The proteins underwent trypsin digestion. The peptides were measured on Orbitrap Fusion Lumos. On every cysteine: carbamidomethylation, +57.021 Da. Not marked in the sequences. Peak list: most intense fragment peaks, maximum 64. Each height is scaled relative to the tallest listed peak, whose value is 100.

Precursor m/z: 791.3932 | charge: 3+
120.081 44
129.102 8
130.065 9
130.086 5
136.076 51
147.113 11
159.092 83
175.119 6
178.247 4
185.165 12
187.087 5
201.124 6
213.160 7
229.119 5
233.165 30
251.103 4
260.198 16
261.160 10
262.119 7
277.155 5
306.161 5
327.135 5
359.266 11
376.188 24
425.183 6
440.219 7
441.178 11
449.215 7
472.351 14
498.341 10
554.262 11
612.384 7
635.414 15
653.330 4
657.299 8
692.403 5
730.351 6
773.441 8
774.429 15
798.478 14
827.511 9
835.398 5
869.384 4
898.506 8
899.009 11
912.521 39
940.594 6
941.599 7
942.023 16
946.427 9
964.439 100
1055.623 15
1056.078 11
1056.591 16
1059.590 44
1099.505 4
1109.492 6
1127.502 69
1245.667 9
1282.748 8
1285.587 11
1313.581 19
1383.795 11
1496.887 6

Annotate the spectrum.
{"147.113": "y1", "260.198": "y2", "359.266": "y3", "472.351": "y4", "635.414": "y5", "798.478": "y6", "912.521": "y7", "1059.590": "y8", "1245.667": "y9", "449.215": "b3", "964.439": "b8", "1127.502": "b9", "1313.581": "b10", "657.299": "b10++", "869.384": "b13++", "129.102": "y1-H2O", "130.086": "y1-NH3", "730.351": "b6-H2O", "946.427": "b8-H2O", "1109.492": "b9-H2O", "1099.505": "a9", "1285.587": "a10", "185.165": "int LV-CO", "213.160": "int LV", "262.119": "int FN", "277.155": "int YL", "327.135": "int YY", "425.183": "int FNY", "440.219": "int YYL", "441.178": "int NYY", "554.262": "int NYYL", "120.081": "imm(F)", "136.076": "imm(Y)", "159.092": "imm(W)"}

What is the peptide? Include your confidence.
{"EYRPTTTDYWFNYYLVLK": 0.99}
Apparently also in the isolation window: FLDLSGNQLTNIDLSKNPLLR (3+), giving y1 175.119, b2 261.160, b3 376.188, y4 498.341, y5 612.384, y7 827.511, y8 940.594, y9 1055.623, y11 1282.748, y12 1383.795, y13 1496.887